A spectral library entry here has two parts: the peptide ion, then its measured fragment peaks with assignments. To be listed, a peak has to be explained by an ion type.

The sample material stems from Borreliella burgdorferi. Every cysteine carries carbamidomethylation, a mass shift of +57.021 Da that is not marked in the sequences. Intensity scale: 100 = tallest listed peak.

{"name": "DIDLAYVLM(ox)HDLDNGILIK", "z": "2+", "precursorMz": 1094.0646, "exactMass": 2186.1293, "mz_values": [129.102, 130.086, 147.113, 201.123, 229.118, 260.197, 300.155, 344.146, 373.281, 457.230, 463.219, 528.267, 543.387, 691.331, 790.400, 1137.625, 1238.609, 1466.717, 1530.711, 1531.718], "intensity_values": [18, 10, 32, 40, 37, 34, 20, 100, 23, 41, 11, 62, 29, 33, 14, 11, 14, 11, 12, 13], "ion": ["y1-H2O", "y1-NH3", "y1", "a2", "b2", "y2", "int. DLA", "b3", "y3", "b4", "int. DLAY", "b5", "y5", "b6", "b7", "y10", "b11-CH4SO", "b13-CH4SO", "b13", "b13 13C"]}
Confidence in the match: strong